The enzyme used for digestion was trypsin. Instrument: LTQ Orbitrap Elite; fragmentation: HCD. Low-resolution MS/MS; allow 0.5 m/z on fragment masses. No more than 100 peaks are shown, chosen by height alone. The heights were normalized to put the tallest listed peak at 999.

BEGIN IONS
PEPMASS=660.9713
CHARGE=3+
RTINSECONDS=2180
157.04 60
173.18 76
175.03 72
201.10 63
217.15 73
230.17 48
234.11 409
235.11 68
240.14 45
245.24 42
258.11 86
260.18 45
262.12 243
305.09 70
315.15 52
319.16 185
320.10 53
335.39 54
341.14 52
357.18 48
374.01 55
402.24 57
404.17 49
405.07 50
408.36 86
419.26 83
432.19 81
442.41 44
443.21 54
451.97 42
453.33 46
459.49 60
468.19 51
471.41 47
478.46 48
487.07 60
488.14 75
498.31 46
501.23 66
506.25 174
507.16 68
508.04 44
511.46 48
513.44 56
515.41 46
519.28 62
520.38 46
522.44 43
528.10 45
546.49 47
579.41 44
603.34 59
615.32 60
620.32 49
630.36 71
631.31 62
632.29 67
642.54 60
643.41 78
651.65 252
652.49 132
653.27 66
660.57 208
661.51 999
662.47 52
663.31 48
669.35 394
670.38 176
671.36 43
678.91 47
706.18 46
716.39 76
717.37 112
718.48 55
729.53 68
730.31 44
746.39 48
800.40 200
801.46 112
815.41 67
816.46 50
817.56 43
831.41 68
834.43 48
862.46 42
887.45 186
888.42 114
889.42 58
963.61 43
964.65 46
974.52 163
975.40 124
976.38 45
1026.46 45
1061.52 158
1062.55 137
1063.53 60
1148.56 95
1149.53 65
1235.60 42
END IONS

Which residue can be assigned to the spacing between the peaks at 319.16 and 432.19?
Taking the difference yields 113.03, in agreement with leucine or isoleucine (L/I), residue mass 113.08.

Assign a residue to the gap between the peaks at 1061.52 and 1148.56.
For a gap of 87.04, the match is serine (S), with residue mass 87.03.

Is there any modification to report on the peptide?
Modifications to report: none.

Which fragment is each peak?
y3 (305.09) | y4 (419.26) | y5 (506.25) | y6 (669.35) | y6++ (335.39) | y7 (800.40) | y8 (887.45) | y9 (974.52) | y10 (1061.52) | y11 (1148.56) | y12 (1235.60) | b2 (262.12) | b3 (319.16) | b4 (432.19) | b5 (519.28) | b6 (632.29) | b7 (746.39) | y2-H2O (230.17) | y4-NH3 (402.24) | b5-H2O (501.23) | b6-NH3 (615.32) | b8-H2O (815.41) | a2 (234.11) | y5 13C (507.16) | y6 13C (670.38) | y7 13C (801.46) | y8 13C (888.42) | y9 13C (975.40) | y11 13C (1149.53)

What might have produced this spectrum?
NFGISLNSSSSSMYSNGTK, high, 99%